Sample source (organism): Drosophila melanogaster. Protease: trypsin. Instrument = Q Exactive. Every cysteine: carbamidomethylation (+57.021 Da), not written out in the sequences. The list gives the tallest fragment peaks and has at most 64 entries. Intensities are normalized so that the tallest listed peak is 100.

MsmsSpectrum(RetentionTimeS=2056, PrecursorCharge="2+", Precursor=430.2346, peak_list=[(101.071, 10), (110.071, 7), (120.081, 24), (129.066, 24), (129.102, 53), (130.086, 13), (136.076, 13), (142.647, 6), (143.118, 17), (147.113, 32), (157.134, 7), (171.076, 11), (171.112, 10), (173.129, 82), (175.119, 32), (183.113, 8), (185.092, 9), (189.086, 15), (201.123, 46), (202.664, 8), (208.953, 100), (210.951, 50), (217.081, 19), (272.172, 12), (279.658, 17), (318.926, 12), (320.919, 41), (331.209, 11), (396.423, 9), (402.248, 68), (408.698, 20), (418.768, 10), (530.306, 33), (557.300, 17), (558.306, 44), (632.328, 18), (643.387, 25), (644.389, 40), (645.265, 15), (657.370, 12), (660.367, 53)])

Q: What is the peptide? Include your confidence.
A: TDLQAGVR (98%)

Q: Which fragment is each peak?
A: y1 (175.119); y3 (331.209); y4 (402.248); y5 (530.306); y6 (643.387); b2 (217.081); a2 (189.086); immonium Q (101.071)

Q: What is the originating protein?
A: Dynein, axonemal, heavy chain 3, isoform D (Dnah3, Q9VZ77), residues 1551 to 1558.

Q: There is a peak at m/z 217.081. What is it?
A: For m/z 217.081, the assignment is b2: the first 2 residues (TD), charge 1+.

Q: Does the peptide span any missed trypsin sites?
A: No missed cleavages.

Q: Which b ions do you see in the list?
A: b2.